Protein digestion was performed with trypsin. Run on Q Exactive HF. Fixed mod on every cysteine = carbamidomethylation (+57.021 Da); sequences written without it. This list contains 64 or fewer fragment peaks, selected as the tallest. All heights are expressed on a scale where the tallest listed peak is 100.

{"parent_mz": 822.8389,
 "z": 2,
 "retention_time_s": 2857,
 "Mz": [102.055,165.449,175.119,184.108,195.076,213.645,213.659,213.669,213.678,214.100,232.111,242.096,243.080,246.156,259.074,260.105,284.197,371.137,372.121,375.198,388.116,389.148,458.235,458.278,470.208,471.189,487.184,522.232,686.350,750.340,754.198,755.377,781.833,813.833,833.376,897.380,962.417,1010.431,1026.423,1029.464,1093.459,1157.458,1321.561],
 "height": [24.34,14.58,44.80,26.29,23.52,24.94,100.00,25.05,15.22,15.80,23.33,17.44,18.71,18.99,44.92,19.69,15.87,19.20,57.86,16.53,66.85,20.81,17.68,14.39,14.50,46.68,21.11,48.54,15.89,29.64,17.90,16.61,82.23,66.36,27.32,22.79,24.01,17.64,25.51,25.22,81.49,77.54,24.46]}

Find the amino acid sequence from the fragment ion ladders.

The precursor has m/z 822.8389 and charge 2+, which gives a neutral mass of 1643.663 Da.

y-ion ladder, read starting at the C-terminus, from H2O plus a proton (19.018):
y1 175.119: +156.101 = R
y2 246.156: +71.037 = A
y3 375.198: +129.042 = E
y4 522.232: +147.034 = M(+15.99)
y6 750.340: +228.108 = possibly D + L/I, or E + V, or M + P
y7 897.380: +147.040 = M(+15.99)
y8 1026.423: +129.043 = E
y9 1157.458: +131.035 = M
Last y ion to MH+: 487.21 = an open gap

Start at 1.007 (a proton) and follow the b series from the N-terminus:
b2 260.105: +259.098 = possibly C(+57.02) + V, or M + Q
b3 389.148: +129.043 = E

Joining the ladders at b 389.148 and y 1157.458: 99.07 = V

These singly charged ions give only part of the sequence: <gap 259.098>EVMEM[Oxidation]<gap 228.108>M[Oxidation]EAR.

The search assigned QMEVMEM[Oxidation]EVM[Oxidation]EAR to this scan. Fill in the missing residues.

Gap 259.098 -> QM (259.099)
Gap 228.108 -> EV (228.111)
Total: 1643.666 Da calculated, 1643.663 Da from the precursor.

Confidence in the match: high, 98%
Peak identities:
102.055,imm. E
175.119,y1
232.111,a2
242.096,b2-H2O
243.080,b2-NH3
246.156,y2
260.105,b2
371.137,b3-H2O
372.121,b3-NH3
375.198,y3
389.148,b3
458.235,y4-CH4SO
470.208,b4-H2O
471.189,b4-NH3
522.232,y4
686.350,y6-CH4SO
750.340,y6
813.833,precursor-H2O^2
833.376,y7-CH4SO
897.380,y7
962.417,y8-CH4SO
1026.423,y8
1093.459,y9-CH4SO
1157.458,y9